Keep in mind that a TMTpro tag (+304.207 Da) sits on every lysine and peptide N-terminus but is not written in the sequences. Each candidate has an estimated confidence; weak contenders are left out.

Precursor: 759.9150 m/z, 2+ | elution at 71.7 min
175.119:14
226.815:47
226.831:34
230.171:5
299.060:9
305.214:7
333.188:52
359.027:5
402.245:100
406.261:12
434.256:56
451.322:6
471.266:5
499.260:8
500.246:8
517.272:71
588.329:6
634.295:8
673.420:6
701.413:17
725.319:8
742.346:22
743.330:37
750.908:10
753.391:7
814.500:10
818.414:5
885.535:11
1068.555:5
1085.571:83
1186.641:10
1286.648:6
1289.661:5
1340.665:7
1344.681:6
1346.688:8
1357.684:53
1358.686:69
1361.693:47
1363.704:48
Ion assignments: 175.119 (y1 +R), 333.188 (y3 +AS), 634.295 (y5 +WD), 818.414 (y7 +LA), 1085.571 (y10 +PGI), 434.256 (b1 +E), 588.329 (b3 +PG), 701.413 (b4 +I), 814.500 (b5 +L), 885.535 (b6 +A), 1186.641 (b8 +WD), 1068.555 (y10-NH3), 406.261 (a1), 673.420 (a4), 750.908 (precursor-H2O(2+)), 305.214 (intact tag)
Call: EPGILAWDASR
Certainty: very strong, 99%
Other possibilities: n/a
Mods: only the fixed ones; Theoretical neutral mass: 1517.8163 Da; From protein: DUF1266 domain-containing protein (Bd3309, Q6MI61); Protein's organism: Bdellovibrio bacteriovorus; Neutral mass: 1517.815 Da; Residues whose order the peaks leave open: P2-G3, W7-D8, A9-S10

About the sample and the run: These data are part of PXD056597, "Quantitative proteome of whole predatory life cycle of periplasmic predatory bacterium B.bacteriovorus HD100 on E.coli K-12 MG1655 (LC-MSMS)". The biological source of the sample is Bdellovibrio bacteriovorus HD100. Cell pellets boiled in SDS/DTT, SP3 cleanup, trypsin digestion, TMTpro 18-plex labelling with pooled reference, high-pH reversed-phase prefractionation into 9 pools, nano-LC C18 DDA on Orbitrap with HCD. The protease used was trypsin. Mass spectrometer: Orbitrap Fusion Lumos.